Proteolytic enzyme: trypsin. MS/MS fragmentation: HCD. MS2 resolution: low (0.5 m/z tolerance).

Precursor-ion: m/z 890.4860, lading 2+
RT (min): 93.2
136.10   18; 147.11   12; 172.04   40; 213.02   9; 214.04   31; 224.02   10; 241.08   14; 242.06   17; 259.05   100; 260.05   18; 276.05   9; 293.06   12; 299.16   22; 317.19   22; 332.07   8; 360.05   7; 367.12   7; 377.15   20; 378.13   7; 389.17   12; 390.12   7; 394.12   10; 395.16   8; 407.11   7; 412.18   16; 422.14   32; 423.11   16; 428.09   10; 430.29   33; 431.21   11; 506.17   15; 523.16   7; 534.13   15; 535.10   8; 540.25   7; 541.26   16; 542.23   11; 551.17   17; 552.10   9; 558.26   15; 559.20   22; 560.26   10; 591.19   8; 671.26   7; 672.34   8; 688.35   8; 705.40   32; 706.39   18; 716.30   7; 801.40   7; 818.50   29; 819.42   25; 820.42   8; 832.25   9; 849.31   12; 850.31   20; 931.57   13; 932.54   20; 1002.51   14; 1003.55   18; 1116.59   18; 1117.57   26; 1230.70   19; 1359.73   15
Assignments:
| m/z | ion |
|---|---|
| 259.05 | b_2 |
| 430.29 | y_4 |
| 705.40 | y_6 |
| 422.14 | b_3 |
| 818.50 | y_7 |
| 299.16 | y_3-H2O |
| 317.19 | y_3 |
| 1116.59 | y_10 |
| 136.10 | imm. Y |
| 706.39 | y_6 13C |
| 551.17 | b_4 |
| 242.06 | b_2-NH3 |
| 541.26 | y_5-NH3 |
| 412.18 | y_4-H2O |
| 558.26 | y_5 |
| 534.13 | b_4-NH3 |
| 1002.51 | y_9 |
| 241.08 | b_2-H2O |
| 931.57 | y_8 |
| 147.11 | y_1 |
| 849.31 | b_7 |
| 431.21 | y_4 13C |
| 394.12 | a_3 |
| 832.25 | b_7-NH3 |
| 688.35 | y_6-NH3 |
| 801.40 | y_7-NH3 |
| 540.25 | y_5-H2O |
| 523.16 | a_4 |
Shortlist:
1. [Carbamidomethyl]-SNYELNAILFQLGIK [0.75]
2. something else [0.25]
Neutral mass: 1778.957 Da